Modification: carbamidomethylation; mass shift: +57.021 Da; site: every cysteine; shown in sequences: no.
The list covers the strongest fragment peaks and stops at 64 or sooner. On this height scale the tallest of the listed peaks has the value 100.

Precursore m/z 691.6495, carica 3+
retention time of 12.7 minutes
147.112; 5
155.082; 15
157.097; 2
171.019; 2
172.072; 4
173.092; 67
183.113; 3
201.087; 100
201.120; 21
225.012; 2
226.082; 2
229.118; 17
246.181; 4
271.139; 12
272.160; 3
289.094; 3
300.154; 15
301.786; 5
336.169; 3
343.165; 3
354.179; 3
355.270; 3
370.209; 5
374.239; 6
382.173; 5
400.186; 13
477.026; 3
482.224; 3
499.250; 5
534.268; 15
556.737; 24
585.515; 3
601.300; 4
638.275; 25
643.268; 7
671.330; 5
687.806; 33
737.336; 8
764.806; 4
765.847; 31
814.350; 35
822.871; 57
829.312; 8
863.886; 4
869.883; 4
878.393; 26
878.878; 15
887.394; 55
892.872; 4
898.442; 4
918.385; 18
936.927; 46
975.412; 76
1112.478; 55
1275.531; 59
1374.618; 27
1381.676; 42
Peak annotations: 147.11 (y1), 246.18 (y2), 374.24 (y4), 534.27 (y5), 671.33 (y6), 336.17 (y6(2+)), 918.39 (y8), 975.41 (y9), 1112.48 (y10), 556.74 (y10(2+)), 1275.53 (y11), 638.28 (y11(2+)), 1374.62 (y12), 687.81 (y12(2+)), 737.34 (y13(2+)), 765.85 (y14(2+)), 822.87 (y15(2+)), 887.39 (y16(2+)), 936.93 (y17(2+)), 201.09 (b2), 300.15 (b3), 814.35 (y15-NH3(2+)), 878.39 (y16-H2O(2+)), 173.09 (a2), 272.16 (a3), 157.10 (internal-GV), 172.07 (internal-NG), 229.12 (internal-EV), 271.14 (internal-NGV), 289.09 (internal-CGA), 370.21 (internal-NGVV)
ID: AEVENGVVYHGSCHCGAVK 0.99
Theoretical neutral mass: 2071.9204 Da; Error: +3.0 ppm; Protein: CENP-V/GFA domain-containing protein (SMACR_01804, A0A8S9A3H4); Location: 155-173; Neutral mass: 2071.927 Da

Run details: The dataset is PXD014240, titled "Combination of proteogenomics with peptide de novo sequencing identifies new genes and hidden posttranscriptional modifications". Sample species: Sordaria macrospora. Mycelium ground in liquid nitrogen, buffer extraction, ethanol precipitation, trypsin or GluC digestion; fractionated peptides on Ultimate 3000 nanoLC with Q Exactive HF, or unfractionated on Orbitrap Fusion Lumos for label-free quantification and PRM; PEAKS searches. Conditions of this sample: strain: R19027 (wild type); genotype: wild type; genome: PRJNA391581; material: mycelium; time: 7 days; medium: BMM liquid medium; method: trypsin digestion, pH 8. The digestion used trypsin.